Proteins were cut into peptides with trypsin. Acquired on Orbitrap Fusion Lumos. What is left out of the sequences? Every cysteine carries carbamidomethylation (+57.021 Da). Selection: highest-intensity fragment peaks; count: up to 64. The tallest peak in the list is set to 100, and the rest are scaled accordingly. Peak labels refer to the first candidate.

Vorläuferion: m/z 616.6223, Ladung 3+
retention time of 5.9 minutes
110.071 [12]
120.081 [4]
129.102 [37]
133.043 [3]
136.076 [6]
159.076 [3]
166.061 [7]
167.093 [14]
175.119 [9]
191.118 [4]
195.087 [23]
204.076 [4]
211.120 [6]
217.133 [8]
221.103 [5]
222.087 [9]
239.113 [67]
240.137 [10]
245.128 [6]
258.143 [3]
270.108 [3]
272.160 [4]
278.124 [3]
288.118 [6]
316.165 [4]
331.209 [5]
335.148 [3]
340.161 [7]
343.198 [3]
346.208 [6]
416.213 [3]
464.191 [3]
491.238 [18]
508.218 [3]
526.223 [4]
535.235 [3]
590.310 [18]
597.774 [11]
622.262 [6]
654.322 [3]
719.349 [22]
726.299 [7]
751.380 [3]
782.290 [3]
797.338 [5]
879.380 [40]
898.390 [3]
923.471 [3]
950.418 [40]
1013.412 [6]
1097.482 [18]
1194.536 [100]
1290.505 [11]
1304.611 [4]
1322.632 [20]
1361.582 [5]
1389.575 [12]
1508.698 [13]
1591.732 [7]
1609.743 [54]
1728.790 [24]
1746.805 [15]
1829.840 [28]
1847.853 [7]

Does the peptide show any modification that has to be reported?
No modification to report.

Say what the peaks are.
175.119 (y1), 331.209 (y3), 491.238 (y4), 590.310 (y5), 719.349 (y6), 879.380 (y7), 950.418 (y8), 1097.482 (y9), 1194.536 (y10), 597.774 (y10²⁺), 1322.632 (y11), 1508.698 (y13), 1609.743 (y14), 1746.805 (y15), 239.113 (b2), 340.161 (b3), 526.223 (b5), 654.322 (b6), 751.380 (b7), 1304.611 (y11-H2O), 1591.732 (y14-H2O), 1728.790 (y15-H2O), 221.103 (b2-H2O), 508.218 (b5-H2O), 211.120 (a2), 1847.853 (precursor), 159.076 (int TG), 217.133 (int PF-CO), 245.128 (int PF), 258.143 (int EK), 270.108 (int TGE-H2O), 288.118 (int TGE), 316.165 (int PFA), 416.213 (int TGEK), 110.071 (immonium H), 120.081 (immonium F), 133.043 (immonium C(cam))

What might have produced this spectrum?
THTGEKPFACEVCGVR
Est. probability: 99%

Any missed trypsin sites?
No, none.

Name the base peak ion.
m/z 1194.536 is y10: the last 10 residues (PFACEVCGVR), charge 1+.

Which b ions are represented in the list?
b2, b3, b5, b6 and b7.

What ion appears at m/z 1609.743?
m/z 1609.743 is due to y14, that is, the last 14 residues (TGEKPFACEVCGVR), charge 1+.